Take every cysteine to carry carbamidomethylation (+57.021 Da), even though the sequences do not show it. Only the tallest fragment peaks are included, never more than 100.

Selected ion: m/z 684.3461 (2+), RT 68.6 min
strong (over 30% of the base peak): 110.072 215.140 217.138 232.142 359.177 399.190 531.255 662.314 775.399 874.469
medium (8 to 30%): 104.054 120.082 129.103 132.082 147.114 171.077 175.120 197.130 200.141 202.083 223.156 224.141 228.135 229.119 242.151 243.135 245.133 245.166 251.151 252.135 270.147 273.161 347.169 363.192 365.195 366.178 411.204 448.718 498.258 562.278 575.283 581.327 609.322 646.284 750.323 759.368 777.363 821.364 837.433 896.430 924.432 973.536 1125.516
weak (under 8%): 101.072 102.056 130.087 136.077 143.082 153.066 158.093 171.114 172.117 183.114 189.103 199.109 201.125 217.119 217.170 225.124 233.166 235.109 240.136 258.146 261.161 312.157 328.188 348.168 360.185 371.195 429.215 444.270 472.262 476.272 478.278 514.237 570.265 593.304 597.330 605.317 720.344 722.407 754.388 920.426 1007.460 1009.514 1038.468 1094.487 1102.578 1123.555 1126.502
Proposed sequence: MINLHIDPSN[Deamidated]GR
Estimated probability: 0.99
Could also be: none found
Modified residues: deamidation on N10; Formula: C57H94N18O19S; Calculated monoisotopic mass: 1366.6663 Da; Bonds covered: 9 of 11; Precursor neutral mass: 1366.678 Da; Order taken from the database: M1-I2, P8-S9
Identified fragments:
531.255,y(5)
232.142,y(2)
359.177,b(3)
217.138,a(2)
110.072,imm. H
175.120,y(1)
759.368,y(7)
896.430,y(8)
245.133,b(2)
646.284,y(6)
609.322,b(5)
448.718,y(8)^2
581.327,a(5)
347.169,y(3)
104.054,imm. M
562.278,y(10)^2
366.178,HID internal
365.195,NLH internal
837.433,b(7)
1123.555,y(10)
1009.514,y(9)
472.262,b(4)
722.407,b(6)
158.093,y(1)-NH3
478.278,INLH internal

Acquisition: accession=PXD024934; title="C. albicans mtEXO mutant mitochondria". Taxon: Candida albicans. Sample conditions: material: isolated mitochondria; extract: FASP trypsin digest. The enzyme used for digestion was trypsin. The fragmentation method was HCD, and the measurements were made on LTQ Orbitrap Elite.